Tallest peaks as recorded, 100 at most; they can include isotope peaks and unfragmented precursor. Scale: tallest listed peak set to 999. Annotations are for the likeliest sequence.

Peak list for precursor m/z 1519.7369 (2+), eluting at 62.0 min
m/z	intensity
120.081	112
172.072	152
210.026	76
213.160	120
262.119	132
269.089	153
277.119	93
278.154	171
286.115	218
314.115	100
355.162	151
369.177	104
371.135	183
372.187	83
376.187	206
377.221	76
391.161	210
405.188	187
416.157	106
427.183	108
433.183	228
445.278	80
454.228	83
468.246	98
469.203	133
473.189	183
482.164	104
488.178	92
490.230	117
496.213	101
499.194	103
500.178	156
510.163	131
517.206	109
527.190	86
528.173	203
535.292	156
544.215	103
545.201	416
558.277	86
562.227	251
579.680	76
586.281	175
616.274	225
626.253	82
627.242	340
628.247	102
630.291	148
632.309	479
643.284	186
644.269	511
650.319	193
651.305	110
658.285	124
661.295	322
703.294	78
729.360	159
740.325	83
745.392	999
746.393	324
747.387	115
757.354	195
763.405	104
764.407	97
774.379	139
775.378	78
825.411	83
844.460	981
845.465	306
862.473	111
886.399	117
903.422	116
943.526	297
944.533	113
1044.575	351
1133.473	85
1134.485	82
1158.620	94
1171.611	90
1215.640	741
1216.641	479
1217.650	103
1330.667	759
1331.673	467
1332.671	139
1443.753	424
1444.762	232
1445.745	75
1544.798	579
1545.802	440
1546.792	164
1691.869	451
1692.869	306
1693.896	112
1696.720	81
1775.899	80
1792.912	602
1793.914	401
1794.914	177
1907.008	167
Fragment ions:
immonium F	120.081
b2	172.072
internal VL	213.160
internal NF	262.119
b3-17	269.089
internal FE	277.119
y2	278.154
b3	286.115
internal N[-17.0265]GTV	355.162
internal LN[-17.0265]GT	369.177
internal GNTV	372.187
internal FEV	376.187
y3	377.221
internal NFE	391.161
a4	405.188
b4-17	416.157
b4	433.183
internal LEDD	473.189
internal NFEV	490.230
y5	535.292
b5-18	544.215
b5-17	545.201
b5	562.227
y6	632.309
b6-18	643.284
b6-17	644.269
b6	661.295
y7	745.392
y7 iso1	746.393
b7-17	757.354
b7	774.379
b7 iso1	775.378
y8	844.460
y8 iso1	845.465
b8-17	886.399
b8	903.422
y9	943.526
y9 iso1	944.533
y10	1044.575
b10	1133.473
b10 iso1	1134.485
y11	1158.620
y12	1215.640
y12 iso1	1216.641
y12 iso2	1217.650
y13	1330.667
y13 iso1	1331.673
y13 iso2	1332.671
y14	1443.753
y14 iso1	1444.762
y15	1544.798
y15 iso1	1545.802
y16	1691.869
y16 iso1	1692.869
y17	1792.912
y17 iso1	1793.914
y17 iso2	1794.914
ID: GNNFEVLEDDITFTIDGNTVVLN[-17.0265]GTVMK, probability 75%

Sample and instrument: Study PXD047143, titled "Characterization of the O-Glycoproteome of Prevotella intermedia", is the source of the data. The biological material was derived from Prevotella intermedia ATCC 25611 = DSM 20706. Sample details: strain: ATCC 25611. Enzyme: trypsin. Data were collected on Orbitrap Fusion Lumos.